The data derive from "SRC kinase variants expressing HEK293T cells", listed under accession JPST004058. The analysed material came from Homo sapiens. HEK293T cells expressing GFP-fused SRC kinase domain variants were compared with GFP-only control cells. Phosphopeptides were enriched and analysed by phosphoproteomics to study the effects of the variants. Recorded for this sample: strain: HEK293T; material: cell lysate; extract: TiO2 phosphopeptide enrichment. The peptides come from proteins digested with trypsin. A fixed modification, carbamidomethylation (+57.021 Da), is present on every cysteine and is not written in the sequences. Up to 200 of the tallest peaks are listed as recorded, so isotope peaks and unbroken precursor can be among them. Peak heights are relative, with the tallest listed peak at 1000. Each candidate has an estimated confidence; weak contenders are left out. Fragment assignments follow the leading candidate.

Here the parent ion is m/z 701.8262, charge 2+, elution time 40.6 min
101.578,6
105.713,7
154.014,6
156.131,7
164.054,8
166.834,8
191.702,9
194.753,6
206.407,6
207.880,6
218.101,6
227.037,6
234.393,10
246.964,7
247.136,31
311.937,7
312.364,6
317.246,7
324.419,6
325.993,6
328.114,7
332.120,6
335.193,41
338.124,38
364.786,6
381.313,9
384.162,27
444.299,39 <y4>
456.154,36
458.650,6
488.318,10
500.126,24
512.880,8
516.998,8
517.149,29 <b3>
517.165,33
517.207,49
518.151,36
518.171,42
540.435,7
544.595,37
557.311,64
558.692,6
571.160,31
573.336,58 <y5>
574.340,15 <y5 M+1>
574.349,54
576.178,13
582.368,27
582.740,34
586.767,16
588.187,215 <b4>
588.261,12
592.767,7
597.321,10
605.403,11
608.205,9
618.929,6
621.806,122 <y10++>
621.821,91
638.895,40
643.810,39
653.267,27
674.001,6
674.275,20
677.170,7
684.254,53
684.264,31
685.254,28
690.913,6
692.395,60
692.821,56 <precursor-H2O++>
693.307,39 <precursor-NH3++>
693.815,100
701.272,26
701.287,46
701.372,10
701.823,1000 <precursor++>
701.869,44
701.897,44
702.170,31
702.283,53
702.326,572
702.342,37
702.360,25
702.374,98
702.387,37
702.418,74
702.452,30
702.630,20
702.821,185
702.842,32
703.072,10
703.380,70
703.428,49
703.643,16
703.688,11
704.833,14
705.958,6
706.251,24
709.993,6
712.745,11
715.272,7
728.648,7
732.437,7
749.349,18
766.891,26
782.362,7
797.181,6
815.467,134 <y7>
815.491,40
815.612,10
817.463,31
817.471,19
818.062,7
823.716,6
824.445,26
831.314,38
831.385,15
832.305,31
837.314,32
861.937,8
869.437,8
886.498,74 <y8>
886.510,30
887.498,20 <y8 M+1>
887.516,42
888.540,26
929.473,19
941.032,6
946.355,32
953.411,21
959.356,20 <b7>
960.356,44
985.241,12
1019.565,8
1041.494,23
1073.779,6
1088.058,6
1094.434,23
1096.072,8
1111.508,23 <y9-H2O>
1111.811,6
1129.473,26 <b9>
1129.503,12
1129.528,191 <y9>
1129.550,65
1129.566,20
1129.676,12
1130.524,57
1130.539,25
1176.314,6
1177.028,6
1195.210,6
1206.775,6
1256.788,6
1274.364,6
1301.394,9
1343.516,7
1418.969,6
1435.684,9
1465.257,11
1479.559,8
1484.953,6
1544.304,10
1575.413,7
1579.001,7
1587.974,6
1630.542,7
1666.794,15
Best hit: CLY[Phospho]ALEEGIVR
Match probability: 0.99
Chemical formula: C58H96N15O21PS; Calculated mass: 1401.6364 Da; Explained intensity: 34%; Observed mass: 1401.638 Da